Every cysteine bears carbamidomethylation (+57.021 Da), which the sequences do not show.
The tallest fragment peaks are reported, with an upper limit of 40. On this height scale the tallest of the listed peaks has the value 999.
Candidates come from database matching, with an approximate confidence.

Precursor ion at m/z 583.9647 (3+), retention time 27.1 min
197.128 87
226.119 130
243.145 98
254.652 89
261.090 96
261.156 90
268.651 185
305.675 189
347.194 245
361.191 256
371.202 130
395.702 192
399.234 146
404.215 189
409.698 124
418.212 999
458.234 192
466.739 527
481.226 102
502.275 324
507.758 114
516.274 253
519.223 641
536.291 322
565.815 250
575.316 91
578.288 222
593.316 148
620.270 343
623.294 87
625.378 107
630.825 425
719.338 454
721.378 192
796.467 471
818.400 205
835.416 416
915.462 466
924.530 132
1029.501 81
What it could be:
1) RELHGQNPVVTPCN(deam)K	confident
Modifications: deamidation on N14 | Formula: C73H120N24O24S | Matched intensity: 65% | Bonds covered: 9 of 14 | Source protein: Cleavage and polyadenylation specificity factor subunit 6 (CPSF6, Q16630) | Stretches of unproven order: R1-L3, P12-K15
Peaks accounted for:
m/z 197.128: internal-PV
m/z 268.651: b4²⁺
m/z 361.191: b6²⁺
m/z 399.234: b3
m/z 409.698: b7-NH3²⁺
m/z 418.212: b7²⁺
m/z 458.234: y8²⁺
m/z 466.739: b8²⁺
m/z 507.758: b9-NH3²⁺
m/z 516.274: b9²⁺
m/z 519.223: y4
m/z 536.291: b4
m/z 578.288: p-NH3³⁺
m/z 593.316: b5
m/z 620.270: y5
m/z 719.338: y6
m/z 721.378: b6
m/z 818.400: y7
m/z 835.416: b7
m/z 915.462: y8
m/z 1029.501: y9

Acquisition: Sample source (organism): Homo sapiens. The sample: run type: fraction series; material: cell lysate tryptic digest; method: 2D SCX-RP UHPLC-MS/MS, short gradients; fraction: SCX 500 mM salt step. Protein digestion was performed with trypsin. The data were collected using HCD fragmentation.